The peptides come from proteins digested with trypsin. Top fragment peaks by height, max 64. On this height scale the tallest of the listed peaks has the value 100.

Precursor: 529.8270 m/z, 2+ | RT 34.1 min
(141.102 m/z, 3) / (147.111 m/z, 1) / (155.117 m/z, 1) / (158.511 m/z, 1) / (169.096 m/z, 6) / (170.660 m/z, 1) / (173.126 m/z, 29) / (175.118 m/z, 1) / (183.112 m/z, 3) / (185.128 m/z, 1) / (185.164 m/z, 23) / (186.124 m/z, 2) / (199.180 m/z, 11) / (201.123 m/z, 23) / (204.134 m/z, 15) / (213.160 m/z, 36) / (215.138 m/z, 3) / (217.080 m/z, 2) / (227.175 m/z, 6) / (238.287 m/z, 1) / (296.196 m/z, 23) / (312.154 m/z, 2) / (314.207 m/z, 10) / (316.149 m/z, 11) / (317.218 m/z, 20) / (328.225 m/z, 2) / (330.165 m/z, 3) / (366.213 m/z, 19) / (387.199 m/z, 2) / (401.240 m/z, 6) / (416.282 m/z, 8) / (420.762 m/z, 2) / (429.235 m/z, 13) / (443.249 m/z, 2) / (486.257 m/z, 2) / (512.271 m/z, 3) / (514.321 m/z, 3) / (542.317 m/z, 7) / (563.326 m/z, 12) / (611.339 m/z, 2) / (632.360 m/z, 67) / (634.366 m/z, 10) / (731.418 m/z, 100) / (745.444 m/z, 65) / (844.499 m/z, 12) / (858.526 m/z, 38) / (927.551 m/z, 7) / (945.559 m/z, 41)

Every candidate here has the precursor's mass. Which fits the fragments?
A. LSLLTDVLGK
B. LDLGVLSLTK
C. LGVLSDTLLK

A

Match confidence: 99%
Assignments: y1 = 147.111 | y2 = 204.134 | y3 = 317.218 | y4 = 416.282 | y6 = 632.360 | y7 = 745.444 | y8 = 858.526 | y9 = 945.559 | b2 = 201.123 | b3 = 314.207 | y2-H2O = 186.124 | y8-H2O(2+) = 420.762 | y9-H2O = 927.551 | b2-H2O = 183.112 | b3-H2O = 296.196 | a2 = 173.126 | int. VL-CO = 185.164 | int. LL-CO = 199.180 | int. VL = 213.160 | int. LT = 215.138 | int. TD = 217.080 | int. LL = 227.175 | int. LTD-H2O = 312.154 | int. TDV = 316.149 | int. LLT = 328.225 | int. LTD = 330.165 | int. LTDV = 429.235 | int. LLTD = 443.249